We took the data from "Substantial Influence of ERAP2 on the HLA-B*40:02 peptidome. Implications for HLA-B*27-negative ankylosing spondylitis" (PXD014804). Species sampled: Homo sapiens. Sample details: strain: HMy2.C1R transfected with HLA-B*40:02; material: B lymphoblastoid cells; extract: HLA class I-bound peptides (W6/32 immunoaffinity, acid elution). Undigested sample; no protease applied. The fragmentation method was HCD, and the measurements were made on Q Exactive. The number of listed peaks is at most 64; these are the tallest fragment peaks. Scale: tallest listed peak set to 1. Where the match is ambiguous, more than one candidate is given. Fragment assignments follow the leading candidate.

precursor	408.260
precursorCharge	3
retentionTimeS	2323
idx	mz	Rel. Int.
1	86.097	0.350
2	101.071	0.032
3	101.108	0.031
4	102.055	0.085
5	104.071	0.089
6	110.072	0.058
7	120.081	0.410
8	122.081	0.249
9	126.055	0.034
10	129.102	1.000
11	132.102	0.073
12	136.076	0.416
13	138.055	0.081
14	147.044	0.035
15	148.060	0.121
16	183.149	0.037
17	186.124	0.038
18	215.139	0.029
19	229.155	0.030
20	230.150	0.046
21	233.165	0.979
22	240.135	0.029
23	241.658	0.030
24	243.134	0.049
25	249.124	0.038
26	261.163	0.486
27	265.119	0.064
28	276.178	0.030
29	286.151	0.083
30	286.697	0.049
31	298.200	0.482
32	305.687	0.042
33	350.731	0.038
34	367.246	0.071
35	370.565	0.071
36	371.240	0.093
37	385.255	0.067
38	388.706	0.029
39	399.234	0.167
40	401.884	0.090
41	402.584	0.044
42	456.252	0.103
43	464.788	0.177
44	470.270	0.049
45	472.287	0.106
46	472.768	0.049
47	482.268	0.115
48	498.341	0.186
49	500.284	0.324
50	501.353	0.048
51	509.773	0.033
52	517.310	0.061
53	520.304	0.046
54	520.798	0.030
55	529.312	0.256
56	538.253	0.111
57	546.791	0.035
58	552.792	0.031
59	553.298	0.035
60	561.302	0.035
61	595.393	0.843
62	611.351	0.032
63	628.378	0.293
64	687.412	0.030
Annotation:
* 132.102 = y1
* 229.155 = y2
* 385.255 = y3
* 498.341 = y4
* 595.393 = y5
* 298.200 = y5^2
* 286.151 = b2
* 399.234 = b3
* 500.284 = b4
* 628.378 = b5
* 367.246 = y3-H2O
* 482.268 = b4-H2O
* 611.351 = b5-NH3
* 305.687 = b5-H2O^2
* 371.240 = a3
* 472.287 = a4
* 402.584 = prec-NH3^3
* 86.097 = Imm-L/I
* 101.108 = Imm-K
* 102.055 = Imm-E
Rank 1: REITKPLRPL, probability 99%
Modifications: none
Molecular formula: C55H99N17O14
Calculated mass: 1221.7557 Da
Cleavages seen: 8 of 9
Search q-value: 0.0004
Species: Homo sapiens
Order taken from the database: R1-E2